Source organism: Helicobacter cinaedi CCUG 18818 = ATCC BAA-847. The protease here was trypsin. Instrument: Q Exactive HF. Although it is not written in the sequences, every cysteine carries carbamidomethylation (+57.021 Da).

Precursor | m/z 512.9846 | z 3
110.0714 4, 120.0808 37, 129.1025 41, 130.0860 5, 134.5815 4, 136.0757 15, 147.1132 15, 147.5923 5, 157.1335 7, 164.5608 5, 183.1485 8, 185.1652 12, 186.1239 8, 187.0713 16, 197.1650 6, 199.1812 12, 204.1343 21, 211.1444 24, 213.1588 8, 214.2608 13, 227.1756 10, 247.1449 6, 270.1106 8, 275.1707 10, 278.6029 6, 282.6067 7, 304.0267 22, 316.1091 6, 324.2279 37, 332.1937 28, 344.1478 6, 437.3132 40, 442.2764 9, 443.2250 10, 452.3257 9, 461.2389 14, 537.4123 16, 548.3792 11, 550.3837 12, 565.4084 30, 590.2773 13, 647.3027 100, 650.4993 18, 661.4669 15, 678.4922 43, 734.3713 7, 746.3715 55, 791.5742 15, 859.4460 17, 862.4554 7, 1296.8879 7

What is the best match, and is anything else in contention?
KLPLIIIVGEEGAGK [0.99]

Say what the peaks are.
* 647.30 = y(7)
* 746.37 = y(8)
* 678.49 = b(6)
* 129.10 = y(1)-H2O
* 437.31 = b(8)-NH3 2+
* 324.23 = int. LPL
* 565.41 = b(5)
* 332.19 = y(4)
* 211.14 = int. LP
* 204.13 = y(2)
* 650.50 = a(6)
* 859.45 = y(9)
* 187.07 = int. GE
* 537.41 = a(5)
* 661.47 = b(6)-NH3
* 791.57 = b(7)
* 147.11 = y(1)
* 461.24 = y(5)
* 590.28 = y(6)
* 199.18 = int. LI-CO
* 185.17 = int. IV-CO
* 548.38 = b(5)-NH3
* 227.18 = int. LI
* 275.17 = y(3)
* 443.23 = y(5)-H2O
* 452.33 = b(4)
* 213.16 = int. IV
* 186.12 = y(2)-H2O
* 183.15 = int. LP-CO
* 130.09 = y(1)-NH3